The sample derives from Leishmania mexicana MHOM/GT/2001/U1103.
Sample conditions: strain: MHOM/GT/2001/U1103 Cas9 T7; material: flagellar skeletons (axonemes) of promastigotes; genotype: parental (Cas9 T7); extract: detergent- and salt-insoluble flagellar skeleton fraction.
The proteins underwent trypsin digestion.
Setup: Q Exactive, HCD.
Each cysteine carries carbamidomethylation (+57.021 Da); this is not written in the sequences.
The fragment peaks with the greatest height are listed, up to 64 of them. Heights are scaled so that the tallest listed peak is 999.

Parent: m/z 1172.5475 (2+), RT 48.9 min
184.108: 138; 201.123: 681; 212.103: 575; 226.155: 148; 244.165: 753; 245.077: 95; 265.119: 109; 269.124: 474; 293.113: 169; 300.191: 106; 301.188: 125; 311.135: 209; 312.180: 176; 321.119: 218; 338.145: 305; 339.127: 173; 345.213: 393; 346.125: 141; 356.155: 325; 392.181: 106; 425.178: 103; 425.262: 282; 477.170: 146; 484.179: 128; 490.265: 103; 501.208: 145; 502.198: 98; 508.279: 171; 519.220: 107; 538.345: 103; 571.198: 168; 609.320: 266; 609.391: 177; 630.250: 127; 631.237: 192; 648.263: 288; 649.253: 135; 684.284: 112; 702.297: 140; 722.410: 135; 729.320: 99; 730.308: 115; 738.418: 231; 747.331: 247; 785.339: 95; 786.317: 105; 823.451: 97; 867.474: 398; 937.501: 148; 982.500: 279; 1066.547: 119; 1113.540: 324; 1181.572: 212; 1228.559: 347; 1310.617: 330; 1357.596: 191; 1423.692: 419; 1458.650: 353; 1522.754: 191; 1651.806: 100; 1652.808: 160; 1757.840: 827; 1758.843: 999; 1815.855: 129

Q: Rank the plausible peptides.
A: SSPNGSYEVIEDENTLTYTPK (prob. 99%)

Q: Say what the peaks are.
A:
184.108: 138 unassigned; 201.123: 681 unassigned; 212.103: 575 unassigned; 226.155: 148 y2-H2O; 244.165: 753 y2; 245.077: 95 unassigned; 265.119: 109 unassigned; 269.124: 474 int. PNG; 293.113: 169 unassigned; 300.191: 106 unassigned; 301.188: 125 unassigned; 311.135: 209 unassigned; 312.180: 176 unassigned; 321.119: 218 unassigned; 338.145: 305 unassigned; 339.127: 173 unassigned; 345.213: 393 y3; 346.125: 141 unassigned; 356.155: 325 int. SPNG; 392.181: 106 int. YEV; 425.178: 103 b5-H2O; 425.262: 282 unassigned; 477.170: 146 unassigned; 484.179: 128 unassigned; 490.265: 103 y4-H2O; 501.208: 145 unassigned; 502.198: 98 unassigned; 508.279: 171 y4; 519.220: 107 int. PNGSY; 538.345: 103 unassigned; 571.198: 168 unassigned; 609.320: 266 y5; 609.391: 177 unassigned; 630.250: 127 unassigned; 631.237: 192 unassigned; 648.263: 288 int. PNGSYE; 649.253: 135 unassigned; 684.284: 112 unassigned; 702.297: 140 unassigned; 722.410: 135 y6; 729.320: 99 unassigned; 730.308: 115 unassigned; 738.418: 231 unassigned; 747.331: 247 unassigned; 785.339: 95 unassigned; 786.317: 105 unassigned; 823.451: 97 y7; 867.474: 398 unassigned; 937.501: 148 y8; 982.500: 279 unassigned; 1066.547: 119 y9; 1113.540: 324 unassigned; 1181.572: 212 y10; 1228.559: 347 unassigned; 1310.617: 330 y11; 1357.596: 191 unassigned; 1423.692: 419 y12; 1458.650: 353 unassigned; 1522.754: 191 y13; 1651.806: 100 y14; 1652.808: 160 y14 M+1; 1757.840: 827 unassigned; 1758.843: 999 unassigned; 1815.855: 129 unassigned

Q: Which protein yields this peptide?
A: Uncharacterized protein (LMXM_31_3010, E9B384), residues 391 to 411.

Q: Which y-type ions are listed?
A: y2, y3, y4, y5, y6, y7, y8, y9, y10, y11, y12, y13 and y14.